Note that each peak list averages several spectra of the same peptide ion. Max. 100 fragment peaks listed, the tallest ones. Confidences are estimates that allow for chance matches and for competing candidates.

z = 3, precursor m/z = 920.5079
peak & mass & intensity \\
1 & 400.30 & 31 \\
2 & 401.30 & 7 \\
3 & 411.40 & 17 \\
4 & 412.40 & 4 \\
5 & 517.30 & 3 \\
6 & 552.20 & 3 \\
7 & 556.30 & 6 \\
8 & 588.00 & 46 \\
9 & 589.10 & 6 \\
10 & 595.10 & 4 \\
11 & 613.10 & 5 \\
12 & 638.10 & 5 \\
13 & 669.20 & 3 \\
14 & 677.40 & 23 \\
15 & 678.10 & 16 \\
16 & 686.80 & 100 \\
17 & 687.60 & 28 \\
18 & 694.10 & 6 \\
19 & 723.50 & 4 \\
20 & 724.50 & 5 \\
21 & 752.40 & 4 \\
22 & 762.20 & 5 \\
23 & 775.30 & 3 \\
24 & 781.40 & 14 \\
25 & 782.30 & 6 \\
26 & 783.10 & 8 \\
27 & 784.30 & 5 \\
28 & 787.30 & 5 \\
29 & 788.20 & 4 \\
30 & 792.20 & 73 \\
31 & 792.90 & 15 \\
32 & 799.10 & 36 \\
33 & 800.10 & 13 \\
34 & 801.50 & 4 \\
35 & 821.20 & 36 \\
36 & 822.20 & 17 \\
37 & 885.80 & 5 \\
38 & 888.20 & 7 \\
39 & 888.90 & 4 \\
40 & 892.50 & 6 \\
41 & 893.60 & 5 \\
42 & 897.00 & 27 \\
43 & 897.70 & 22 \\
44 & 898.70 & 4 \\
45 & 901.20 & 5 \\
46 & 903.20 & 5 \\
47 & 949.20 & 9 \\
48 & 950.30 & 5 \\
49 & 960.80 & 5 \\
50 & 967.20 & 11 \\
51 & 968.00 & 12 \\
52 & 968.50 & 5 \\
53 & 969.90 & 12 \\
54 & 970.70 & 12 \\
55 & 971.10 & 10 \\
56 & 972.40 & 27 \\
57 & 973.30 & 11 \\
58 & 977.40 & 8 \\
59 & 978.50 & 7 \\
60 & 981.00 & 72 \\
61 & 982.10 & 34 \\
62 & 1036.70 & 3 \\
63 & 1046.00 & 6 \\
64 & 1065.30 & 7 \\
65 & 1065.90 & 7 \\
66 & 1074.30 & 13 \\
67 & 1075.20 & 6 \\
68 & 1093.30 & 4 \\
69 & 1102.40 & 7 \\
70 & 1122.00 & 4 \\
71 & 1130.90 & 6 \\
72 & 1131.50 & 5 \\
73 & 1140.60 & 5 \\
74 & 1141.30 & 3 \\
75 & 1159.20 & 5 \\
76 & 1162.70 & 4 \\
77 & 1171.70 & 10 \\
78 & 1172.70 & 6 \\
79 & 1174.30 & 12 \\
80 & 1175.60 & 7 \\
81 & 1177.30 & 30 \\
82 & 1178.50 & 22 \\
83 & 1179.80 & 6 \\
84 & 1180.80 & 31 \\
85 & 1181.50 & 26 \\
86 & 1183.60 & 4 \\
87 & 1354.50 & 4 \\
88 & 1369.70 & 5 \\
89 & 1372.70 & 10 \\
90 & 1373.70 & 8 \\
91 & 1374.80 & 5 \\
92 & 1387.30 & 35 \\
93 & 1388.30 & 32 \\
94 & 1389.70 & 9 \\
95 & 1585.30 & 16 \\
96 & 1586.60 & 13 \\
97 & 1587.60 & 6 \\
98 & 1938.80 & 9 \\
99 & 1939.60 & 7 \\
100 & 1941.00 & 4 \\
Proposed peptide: LLEGSLGEPAPLPLPTPQQPPAGVPQR
Posterior probability: 99%
Modifications: none; Elemental formula: C125H203N33O37; Theoretical neutral mass: 2758.5018 Da; Bond coverage: 10 of 26
Assignments: 400.30 (y3 or b8++); 411.40 (y8++); 588.00 (y11++); 595.10 (b6-H2O); 613.10 (b6); 678.10 (y13-NH3++ or y13-H2O++); 686.80 (y13++); 694.10 (b14++); 792.20 (y15++); 799.10 (b8); 800.10 (b8 M+1); 821.20 (y8); 822.20 (y8 M+1); 897.00 (y17++ or b18-H2O++); 949.20 (y9); 950.30 (y9 M+1); 960.80 (b19-H2O++); 967.20 (b10); 969.90 (b19++); 972.40 (y19-NH3++ or y19-H2O++); 981.00 (y19++); 1074.30 (y21++); 1102.40 (b22++); 1171.70 (b24-H2O++); 1174.30 (y11); 1177.30 (b12); 1178.50 (b12 M+1); 1180.80 (b24++); 1354.50 (y13-H2O); 1372.70 (y13); 1373.70 (y13 M+1); 1387.30 (b14); 1388.30 (b14 M+1); 1938.80 (b19)

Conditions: Sample: Rattus norvegicus. The experiment used CID for fragmentation. Expect fragment mass errors of up to 0.5 m/z.